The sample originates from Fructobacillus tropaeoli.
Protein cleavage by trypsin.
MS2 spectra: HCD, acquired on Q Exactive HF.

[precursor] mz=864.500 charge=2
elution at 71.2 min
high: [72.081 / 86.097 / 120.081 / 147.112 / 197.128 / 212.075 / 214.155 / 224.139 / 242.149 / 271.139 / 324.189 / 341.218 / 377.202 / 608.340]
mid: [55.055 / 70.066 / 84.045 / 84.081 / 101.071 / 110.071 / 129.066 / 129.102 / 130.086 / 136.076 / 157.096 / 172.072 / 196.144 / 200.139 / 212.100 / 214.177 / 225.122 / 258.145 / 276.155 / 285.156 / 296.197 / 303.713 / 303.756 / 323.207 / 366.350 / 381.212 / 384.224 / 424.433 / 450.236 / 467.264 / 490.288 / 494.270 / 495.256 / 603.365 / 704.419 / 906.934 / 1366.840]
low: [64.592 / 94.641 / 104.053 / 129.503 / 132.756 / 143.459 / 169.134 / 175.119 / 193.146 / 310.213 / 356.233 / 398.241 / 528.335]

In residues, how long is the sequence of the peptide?
Number of residues: 16.

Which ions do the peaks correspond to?
147.112 y(1) +K, 276.155 y(2) +E, 377.202 y(3) +T, 490.288 y(4) +L, 603.365 y(5) +L, 704.419 y(6) +T, 242.149 b(2) +QL, 341.218 b(3) +V, 398.241 b(4) +G, 129.102 y(1)-18, 130.086 y(1)-17, 258.145 y(2)-18, 224.139 b(2)-18, 225.122 b(2)-17, 323.207 b(3)-18, 324.189 b(3)-17, 381.212 b(4)-17, 494.270 b(5)-18, 495.256 b(5)-17, 608.340 b(6)-17, 101.071 a(1), 214.155 a(2), 157.096 int(VG), 172.072 int(GN), 271.139 int(VGN), 285.156 int(GNL), 384.224 int(LVGN), 72.081 imm V, 84.045 imm E-18, 84.081 imm K-17, 86.097 imm L/I

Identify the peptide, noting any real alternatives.
1. QLVGNLAQSLTLLTEK (prob. 99%)

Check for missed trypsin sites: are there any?
Count: 0.